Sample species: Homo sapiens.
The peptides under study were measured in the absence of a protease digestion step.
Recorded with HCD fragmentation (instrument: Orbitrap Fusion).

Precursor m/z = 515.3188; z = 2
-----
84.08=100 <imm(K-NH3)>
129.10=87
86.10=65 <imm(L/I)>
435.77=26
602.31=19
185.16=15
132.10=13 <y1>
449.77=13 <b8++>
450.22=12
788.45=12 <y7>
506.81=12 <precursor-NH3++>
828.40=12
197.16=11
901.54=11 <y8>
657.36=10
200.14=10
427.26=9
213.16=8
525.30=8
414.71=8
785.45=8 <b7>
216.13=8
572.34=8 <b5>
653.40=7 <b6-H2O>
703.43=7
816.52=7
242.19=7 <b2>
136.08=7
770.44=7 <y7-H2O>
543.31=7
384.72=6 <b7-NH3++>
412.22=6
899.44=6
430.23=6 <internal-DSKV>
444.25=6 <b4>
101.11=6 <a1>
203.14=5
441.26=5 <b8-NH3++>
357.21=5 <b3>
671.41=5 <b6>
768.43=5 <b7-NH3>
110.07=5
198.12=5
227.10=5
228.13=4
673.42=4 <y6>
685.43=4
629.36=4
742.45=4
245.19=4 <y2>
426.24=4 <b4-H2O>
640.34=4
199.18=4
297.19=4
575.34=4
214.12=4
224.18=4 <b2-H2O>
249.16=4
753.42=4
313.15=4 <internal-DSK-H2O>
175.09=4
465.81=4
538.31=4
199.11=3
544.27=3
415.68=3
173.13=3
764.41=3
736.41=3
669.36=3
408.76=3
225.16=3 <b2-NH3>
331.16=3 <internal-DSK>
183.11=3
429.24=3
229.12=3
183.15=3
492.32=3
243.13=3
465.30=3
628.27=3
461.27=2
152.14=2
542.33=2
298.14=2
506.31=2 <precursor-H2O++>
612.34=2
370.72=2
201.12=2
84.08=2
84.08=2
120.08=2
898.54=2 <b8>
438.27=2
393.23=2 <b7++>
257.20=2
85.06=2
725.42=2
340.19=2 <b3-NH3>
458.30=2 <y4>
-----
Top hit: KLDSKVNII
Confidence in the match: very high
Not ruled out: nothing close
Modified residues: none | Formula: C46H84N12O14 | Theoretical neutral mass: 1028.6230 Da | Precursor mass error: +0.1 ppm | Intensity explained: 44% | Cleavages seen: 8 of 8 | Stretches of unproven order: none